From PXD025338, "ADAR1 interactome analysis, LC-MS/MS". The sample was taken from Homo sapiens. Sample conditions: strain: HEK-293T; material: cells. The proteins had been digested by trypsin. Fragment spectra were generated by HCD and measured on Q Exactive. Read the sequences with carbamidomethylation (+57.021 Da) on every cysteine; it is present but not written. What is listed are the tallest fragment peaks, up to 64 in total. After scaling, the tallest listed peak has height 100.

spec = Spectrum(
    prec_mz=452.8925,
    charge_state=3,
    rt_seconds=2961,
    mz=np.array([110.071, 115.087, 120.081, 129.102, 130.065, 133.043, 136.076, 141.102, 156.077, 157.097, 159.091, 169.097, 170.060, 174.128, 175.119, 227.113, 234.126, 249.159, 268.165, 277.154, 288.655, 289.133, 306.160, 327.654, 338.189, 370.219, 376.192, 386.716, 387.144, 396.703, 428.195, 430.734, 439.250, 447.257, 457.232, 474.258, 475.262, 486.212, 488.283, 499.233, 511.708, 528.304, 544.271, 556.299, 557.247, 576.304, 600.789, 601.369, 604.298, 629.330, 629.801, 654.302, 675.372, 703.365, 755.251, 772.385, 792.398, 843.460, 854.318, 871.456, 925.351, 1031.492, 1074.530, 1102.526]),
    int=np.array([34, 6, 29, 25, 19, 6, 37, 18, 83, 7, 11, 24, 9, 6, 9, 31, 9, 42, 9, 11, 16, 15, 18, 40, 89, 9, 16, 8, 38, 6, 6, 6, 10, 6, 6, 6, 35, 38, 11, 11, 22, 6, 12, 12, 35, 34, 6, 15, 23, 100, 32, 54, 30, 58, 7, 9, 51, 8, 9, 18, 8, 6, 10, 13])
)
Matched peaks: 110.07 is imm(H), 120.08 is imm(F), 129.10 is a2, 133.04 is imm(C(cam)), 156.08 is y1, 157.10 is b2, 159.09 is imm(W), 227.11 is y2, 268.17 is PAV internal, 327.65 is y6^2+, 370.22 is b4, 387.14 is y3, 428.20 is PAVC internal, 457.23 is GGRW internal, 486.21 is y4, 499.23 is PAVCA internal, 528.30 is a5, 556.30 is b5, 557.25 is y5, 600.79 is y10^2+, 654.30 is y6, 675.37 is a6, 703.37 is b6, 843.46 is a8, 871.46 is b8
Likeliest peptide: VGGRWFPAVCAH
Confidence: high
Could also be: none found
Chemical formula: C62H89N19O14S; Monoisotopic mass: 1355.6557 Da; Explained intensity: 44%; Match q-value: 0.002; Protein's organism: Homo sapiens; Residues whose order the peaks leave open: V1-G2, G3-R4